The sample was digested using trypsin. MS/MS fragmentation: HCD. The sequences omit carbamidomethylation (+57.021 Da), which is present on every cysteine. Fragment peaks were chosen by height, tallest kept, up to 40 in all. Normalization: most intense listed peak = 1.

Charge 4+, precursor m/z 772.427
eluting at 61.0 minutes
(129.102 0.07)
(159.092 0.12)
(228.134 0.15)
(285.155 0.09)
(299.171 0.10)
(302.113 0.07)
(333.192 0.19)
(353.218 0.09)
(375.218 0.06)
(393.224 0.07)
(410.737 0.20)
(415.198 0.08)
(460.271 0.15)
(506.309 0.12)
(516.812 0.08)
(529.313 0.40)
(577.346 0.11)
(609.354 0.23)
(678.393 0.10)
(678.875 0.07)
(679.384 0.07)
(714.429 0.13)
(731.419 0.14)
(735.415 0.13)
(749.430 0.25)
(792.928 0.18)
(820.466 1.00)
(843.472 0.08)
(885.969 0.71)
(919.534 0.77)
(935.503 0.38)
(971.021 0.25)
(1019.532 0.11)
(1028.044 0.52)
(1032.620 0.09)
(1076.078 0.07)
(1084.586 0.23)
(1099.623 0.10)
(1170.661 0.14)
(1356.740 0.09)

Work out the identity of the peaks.
y2	333.19
y4	529.31
y6	714.43
y7	843.47
y9	1099.62
y10	1170.66
y11	1356.74
y11++	678.88
y12++	735.42
y13++	792.93
y14++	885.97
y15++	935.50
y16++	971.02
y17++	1028.04
y18++	1084.59
b4	393.22
b5	506.31
b6	577.35
b7	678.39
b8	749.43
b8++	375.22
b9	820.47
b9++	410.74
b10	919.53
b10++	460.27
b11	1032.62
b11++	516.81
b13++	609.35
y17-NH3++	1019.53
y18-NH3++	1076.08
b8-H2O	731.42
a2	129.10
internal LN	228.13
internal NAV	285.16
internal LNA	299.17
internal WD	302.11
internal WDL	415.20
immonium W	159.09

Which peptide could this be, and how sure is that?
GVVHLATAAVLNAVWDLWAKQEGKPVWK (very strong)

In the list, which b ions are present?
b4, b5, b6, b7, b8, b9, b10, b11 and b13.

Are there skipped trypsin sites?
The peptide has 1, after K20.